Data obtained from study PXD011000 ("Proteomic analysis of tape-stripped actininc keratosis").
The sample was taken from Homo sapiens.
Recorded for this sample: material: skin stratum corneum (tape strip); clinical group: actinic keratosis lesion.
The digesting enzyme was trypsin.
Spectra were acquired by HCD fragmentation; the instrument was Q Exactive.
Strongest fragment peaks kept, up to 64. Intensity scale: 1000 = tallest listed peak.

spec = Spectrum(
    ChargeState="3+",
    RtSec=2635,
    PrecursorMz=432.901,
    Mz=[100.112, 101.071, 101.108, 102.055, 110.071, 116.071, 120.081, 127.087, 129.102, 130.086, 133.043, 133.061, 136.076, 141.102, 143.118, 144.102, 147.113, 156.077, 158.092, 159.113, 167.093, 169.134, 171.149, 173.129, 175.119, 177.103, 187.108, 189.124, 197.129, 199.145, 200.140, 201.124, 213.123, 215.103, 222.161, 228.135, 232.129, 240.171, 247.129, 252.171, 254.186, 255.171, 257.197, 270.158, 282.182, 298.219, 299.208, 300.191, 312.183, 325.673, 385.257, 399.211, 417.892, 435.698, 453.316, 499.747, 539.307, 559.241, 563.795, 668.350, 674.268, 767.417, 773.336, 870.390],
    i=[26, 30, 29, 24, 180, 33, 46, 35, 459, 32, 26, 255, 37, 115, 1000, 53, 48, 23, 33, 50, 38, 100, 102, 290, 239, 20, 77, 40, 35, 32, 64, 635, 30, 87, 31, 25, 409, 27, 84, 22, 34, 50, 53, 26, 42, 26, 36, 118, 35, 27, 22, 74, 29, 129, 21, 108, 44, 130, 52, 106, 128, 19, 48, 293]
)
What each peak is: y1 +R = 175.12, y3 +SH = 399.21, y4 +C[Carbamidomethyl] = 559.24, y5 +D = 674.27, y6 +V = 773.34, y7 +P = 870.39, y7++ = 435.70, y8++ +K = 499.75, y9++ +K = 563.80, b2 +[Carbamidomethyl]-IK = 299.21, y1-NH3 = 158.09, b2-NH3 = 282.18, b2-H2O++ = 141.10, a1 = 143.12, PV-CO internal = 169.13, VD-CO internal = 187.11, PV internal = 197.13, VD internal = 215.10, KK internal = 257.20, KKPV internal = 453.32, K immonium = 101.11, H immonium = 110.07, C(cam) immonium = 133.04
Sequences that fit:
1) [Carbamidomethyl]-IKKPVDC[Carbamidomethyl]SHR	moderate
Observed mass: 1295.681 Da